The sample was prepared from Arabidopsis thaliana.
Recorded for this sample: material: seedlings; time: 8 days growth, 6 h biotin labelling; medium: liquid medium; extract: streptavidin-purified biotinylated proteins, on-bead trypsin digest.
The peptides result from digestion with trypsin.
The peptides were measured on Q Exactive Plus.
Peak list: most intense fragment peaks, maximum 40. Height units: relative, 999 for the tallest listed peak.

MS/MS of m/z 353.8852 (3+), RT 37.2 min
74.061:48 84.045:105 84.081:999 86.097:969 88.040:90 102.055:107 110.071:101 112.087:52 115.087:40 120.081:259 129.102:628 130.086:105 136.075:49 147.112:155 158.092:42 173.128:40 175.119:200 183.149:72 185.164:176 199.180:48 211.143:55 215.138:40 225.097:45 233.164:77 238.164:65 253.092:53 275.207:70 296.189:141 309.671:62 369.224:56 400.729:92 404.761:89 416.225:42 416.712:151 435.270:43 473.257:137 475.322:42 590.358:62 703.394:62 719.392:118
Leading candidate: KVIEDSLKK 99%
Formula: C47H86N12O15
Calculated monoisotopic mass: 1058.6336 Da
Backbone bonds with an ion: 4 of 8
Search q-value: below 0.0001
Measured neutral mass: 1058.634 Da
Order not fixed by the main ion series: K1-I3, E4-D5, S6-L7
Identified fragments:
- y1, 147.112
- y1++, 74.061
- y2, 275.207
- y4, 475.322
- y4++, 238.164
- y6, 719.392
- y1-H2O, 129.102
- y1-NH3, 130.086
- b2-NH3, 211.143
- imm E-H2O, 84.045
- imm K-NH3, 84.081
- imm L/I, 86.097
- imm D, 88.040
- imm E, 102.055